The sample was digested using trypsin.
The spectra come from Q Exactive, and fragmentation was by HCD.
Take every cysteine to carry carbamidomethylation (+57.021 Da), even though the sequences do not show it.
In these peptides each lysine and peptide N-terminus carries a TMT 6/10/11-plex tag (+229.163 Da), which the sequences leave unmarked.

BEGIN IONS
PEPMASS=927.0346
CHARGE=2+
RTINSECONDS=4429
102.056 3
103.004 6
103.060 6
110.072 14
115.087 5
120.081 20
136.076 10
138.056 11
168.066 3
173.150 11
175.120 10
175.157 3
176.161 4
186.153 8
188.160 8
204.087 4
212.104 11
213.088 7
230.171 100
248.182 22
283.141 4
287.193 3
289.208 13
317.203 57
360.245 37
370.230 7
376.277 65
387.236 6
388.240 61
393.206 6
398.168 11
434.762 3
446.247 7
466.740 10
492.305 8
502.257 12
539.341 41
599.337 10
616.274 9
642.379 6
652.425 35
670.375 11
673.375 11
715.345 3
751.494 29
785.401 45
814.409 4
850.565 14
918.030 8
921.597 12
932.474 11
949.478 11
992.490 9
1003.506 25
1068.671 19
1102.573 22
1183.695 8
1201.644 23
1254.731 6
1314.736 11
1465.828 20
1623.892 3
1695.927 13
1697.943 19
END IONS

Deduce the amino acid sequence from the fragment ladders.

For precursor m/z 927.0346 and charge 2+: neutral mass 1852.055 Da.

y ions, from the C-terminus, starting at water plus a proton (19.018):
y1 376.277: +357.259 = K(+229.16)
y2 539.341: +163.064 = Y
y3 652.425: +113.084 = L/I
y4 751.494: +99.069 = V
y5 850.565: +99.071 = V
y6 921.597: +71.032 = A
y7 1068.671: +147.074 = F
y8 1183.695: +115.024 = D
y9 1254.731: +71.036 = A
y11 1465.828: +211.097 = a gap consistent with N + P
Last y -> MH+ (whole peptide): 387.23 = a gap consistent with A + S, or G + T, after taking off the terminal +229.16

The b-ion series, read from the N-terminus, with a start of 1.007 (one proton):
b1 317.203: +316.196 = S with the terminal +229.16
b2 388.240: +71.037 = A
b4 599.337: +211.097 = a gap consistent with N + P
b5 670.375: +71.038 = A
b6 785.401: +115.026 = D
b7 932.474: +147.073 = F
b8 1003.506: +71.032 = A
b9 1102.573: +99.067 = V
b10 1201.644: +99.071 = V
b11 1314.736: +113.092 = L/I
Step from the last b ion to MH+ less water: 520.32 = a gap consistent with K(+229.16) + Y

What the steps support is SA<211.097>ADFAVVLYK; they leave the rest open. Read L as L or I.

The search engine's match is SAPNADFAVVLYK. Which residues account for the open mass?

PN accounts for the 211.097 gap (calc. 211.096).
Calculated mass 1852.050 Da; observed 1852.055 Da.

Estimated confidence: 99%
Peaks accounted for:
- 120.081: imm(F)
- 136.076: imm(Y)
- 212.104: int PN
- 230.171: cleaved tag
- 283.141: int APN
- 289.208: a1
- 317.203: b1
- 360.245: a2
- 370.230: b2-H2O
- 376.277: y1
- 388.240: b2
- 398.168: int PNAD
- 539.341: y2
- 599.337: b4
- 616.274: int PNADFA
- 642.379: a5
- 652.425: y3
- 670.375: b5
- 751.494: y4
- 785.401: b6
- 850.565: y5
- 918.030: precursor-H2O^2+
- 921.597: y6
- 932.474: b7
- 1003.506: b8
- 1068.671: y7
- 1102.573: b9
- 1183.695: y8
- 1201.644: b10
- 1254.731: y9
- 1314.736: b11
- 1465.828: y11